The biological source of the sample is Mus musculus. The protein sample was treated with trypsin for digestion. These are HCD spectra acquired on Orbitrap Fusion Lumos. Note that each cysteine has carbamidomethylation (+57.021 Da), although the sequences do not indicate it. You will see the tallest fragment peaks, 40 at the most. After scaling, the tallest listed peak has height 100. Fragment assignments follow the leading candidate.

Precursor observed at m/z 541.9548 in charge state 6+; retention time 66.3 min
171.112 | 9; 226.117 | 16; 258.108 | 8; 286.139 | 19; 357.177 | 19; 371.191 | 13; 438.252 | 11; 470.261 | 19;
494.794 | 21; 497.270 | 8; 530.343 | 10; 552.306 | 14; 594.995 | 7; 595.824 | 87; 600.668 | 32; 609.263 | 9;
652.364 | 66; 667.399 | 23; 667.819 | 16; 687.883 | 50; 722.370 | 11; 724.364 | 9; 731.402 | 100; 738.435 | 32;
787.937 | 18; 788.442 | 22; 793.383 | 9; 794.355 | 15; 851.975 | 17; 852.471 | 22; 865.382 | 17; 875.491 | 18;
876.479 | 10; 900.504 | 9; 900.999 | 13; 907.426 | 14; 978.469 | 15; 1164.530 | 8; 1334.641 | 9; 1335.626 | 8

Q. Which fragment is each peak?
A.
y3 530.343
y4 667.399
y5 738.435
y6 875.491
y6 2+ 438.252
y7 2+ 494.794
y8 2+ 552.306
y9 2+ 595.824
y10 2+ 652.364
y11 2+ 687.883
y12 2+ 731.402
y13 2+ 787.937
y15 2+ 851.975
y16 2+ 900.504
y16 3+ 600.668
b2 171.112
b3 286.139
b4 357.177
b5 470.261
b14 1334.641
b14 2+ 667.819
b15 2+ 724.364
int(PGA) 226.117
int(ADA) 258.108
int(ADAL) 371.191
int(PGALSA) 497.270
y13 2+ M+1 788.442
y15 2+ M+1 852.471
y16 2+ M+1 900.999

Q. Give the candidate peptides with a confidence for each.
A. VADALANAAGHLDDLPGALSALSDLHAHK(+114.04)LR
Estimated confidence: 99%